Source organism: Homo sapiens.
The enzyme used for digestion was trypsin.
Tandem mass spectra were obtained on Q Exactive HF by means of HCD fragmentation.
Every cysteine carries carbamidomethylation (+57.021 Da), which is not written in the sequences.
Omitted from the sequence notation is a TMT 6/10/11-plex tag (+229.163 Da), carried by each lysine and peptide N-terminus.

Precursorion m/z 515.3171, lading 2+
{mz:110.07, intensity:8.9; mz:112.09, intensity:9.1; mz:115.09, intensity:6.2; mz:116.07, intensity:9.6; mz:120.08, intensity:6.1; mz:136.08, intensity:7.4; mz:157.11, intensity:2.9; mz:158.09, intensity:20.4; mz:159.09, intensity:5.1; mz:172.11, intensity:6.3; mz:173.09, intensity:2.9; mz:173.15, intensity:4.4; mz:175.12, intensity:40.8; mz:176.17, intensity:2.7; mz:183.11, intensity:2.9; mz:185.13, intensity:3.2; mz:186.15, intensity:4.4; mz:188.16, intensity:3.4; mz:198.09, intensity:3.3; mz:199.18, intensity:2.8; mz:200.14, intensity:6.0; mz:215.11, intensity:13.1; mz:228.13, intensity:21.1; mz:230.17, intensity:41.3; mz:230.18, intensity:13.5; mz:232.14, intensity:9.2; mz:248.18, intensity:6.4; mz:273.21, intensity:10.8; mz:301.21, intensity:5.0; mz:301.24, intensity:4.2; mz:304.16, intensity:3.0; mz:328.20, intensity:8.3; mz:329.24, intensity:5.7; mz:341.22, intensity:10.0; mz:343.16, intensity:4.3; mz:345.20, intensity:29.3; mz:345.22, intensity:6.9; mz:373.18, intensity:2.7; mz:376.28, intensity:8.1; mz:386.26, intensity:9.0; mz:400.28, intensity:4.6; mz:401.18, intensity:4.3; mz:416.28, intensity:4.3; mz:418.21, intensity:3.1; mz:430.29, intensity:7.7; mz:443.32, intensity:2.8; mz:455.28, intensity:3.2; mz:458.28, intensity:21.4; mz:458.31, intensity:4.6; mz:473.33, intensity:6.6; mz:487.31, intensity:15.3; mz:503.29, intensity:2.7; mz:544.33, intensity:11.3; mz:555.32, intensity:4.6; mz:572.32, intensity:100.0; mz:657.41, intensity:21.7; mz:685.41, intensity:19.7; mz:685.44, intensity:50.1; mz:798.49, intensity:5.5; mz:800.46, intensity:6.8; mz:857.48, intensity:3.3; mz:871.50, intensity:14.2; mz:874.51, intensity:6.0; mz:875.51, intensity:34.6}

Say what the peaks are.
175.12 is y1+ +R, 232.14 is y2+ +G, 345.22 is y3+ +L, 458.31 is y4+ +I, 685.44 is y6+ +LN, 345.20 is b1+ +D, 458.28 is b2+ +L, 572.32 is b3+ +N, 685.41 is b4+ +I, 798.49 is b5+ +L, 157.11 is y1-H2O+, 158.09 is y1-NH3+, 215.11 is y2-NH3+, 328.20 is y3-NH3+, 555.32 is y5-NH3+, 430.29 is a2+, 544.33 is a3+, 657.41 is a4+, 200.14 is internal LN-CO, 228.13 is internal LN, 341.22 is internal LNI, 112.09 is immonium R-NH3, 230.17 is whole tag

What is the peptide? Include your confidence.
DLNILGR (99%)

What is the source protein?
CTD small phosphatase-like protein 2 (CTDSPL2, Q05D32), residues 389 to 395.